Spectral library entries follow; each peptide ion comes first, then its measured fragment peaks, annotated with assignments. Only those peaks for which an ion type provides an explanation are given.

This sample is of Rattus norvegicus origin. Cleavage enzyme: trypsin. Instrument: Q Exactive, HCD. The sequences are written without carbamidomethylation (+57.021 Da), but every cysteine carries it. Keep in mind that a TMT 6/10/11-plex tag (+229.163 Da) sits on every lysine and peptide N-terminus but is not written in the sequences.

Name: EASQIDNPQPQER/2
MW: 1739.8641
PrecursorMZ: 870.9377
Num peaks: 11
175.1188 9 y1
226.1184 21 int PQ
230.1701 52 intact tag
331.2179 12 a1
359.2115 22 b1
512.2458 41 y4-NH3
529.2748 16 y4
645.3379 19 b4
868.4264 100 y7
873.4492 38 b6
987.4937 46 b7
ID confidence: 99%

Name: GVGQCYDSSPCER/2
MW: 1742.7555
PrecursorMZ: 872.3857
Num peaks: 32
175.1190 45 y1
230.0957 8 int PC-CO
230.1702 38 intact tag
258.0906 17 int PC
259.1967 8 a1
287.1916 34 b1
358.2650 31 a2
386.2599 26 b2
387.1331 10 int PCE
443.2815 14 b3
447.1658 7 y3-NH3
543.3448 9 a4
544.2184 35 y4-NH3
561.2448 23 y4
571.3401 23 b4
648.2766 10 y5
703.3760 9 a5
731.3704 18 b5
735.3086 100 y6
850.3332 9 y7
863.3795 10 p-H2O^2
863.8730 12 p-NH3^2
894.4329 9 b6
1009.4607 63 b7
1013.3981 8 y8
1096.4935 15 b8
1155.5295 13 a9
1165.5140 10 b9-H2O
1173.4297 12 y9
1183.5251 20 b9
1358.5099 24 y11
1457.5767 8 y12
ID confidence: 99%

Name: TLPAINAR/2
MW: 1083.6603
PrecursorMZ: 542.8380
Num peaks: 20
112.0870 12 imm(R-NH3)
158.0922 25 y1-NH3
175.1188 58 y1
229.1291 12 y2-NH3
230.1700 100 intact tag
246.1562 11 y2
282.1806 13 int LPA
303.2226 23 a1
331.2174 68 b1
343.1718 20 y3-NH3
416.3070 15 a2
444.3015 68 b2
584.3964 15 a4
612.3913 91 b4
624.3470 15 y6-NH3
641.3724 75 y6
697.4800 11 a5
725.4752 28 b5
754.4554 21 y7
839.5176 14 b6
ID confidence: 99%

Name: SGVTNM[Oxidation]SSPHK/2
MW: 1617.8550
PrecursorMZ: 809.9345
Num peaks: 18
230.1697 100 intact tag
289.2058 7 a1
317.2017 7 b1
374.2235 19 b2
376.2747 50 y1
445.2974 25 a3
473.2922 19 b3
513.3337 20 y2
574.3398 16 b4
610.3865 59 y3
660.3892 16 a5
688.3822 20 b5
697.4158 14 y4
771.4195 7 b6-CH4SO
777.9354 32 p-CH4SO^2
784.4481 11 y5
858.4536 13 b7-CH4SO
945.4800 14 b8-CH4SO
ID confidence: 99%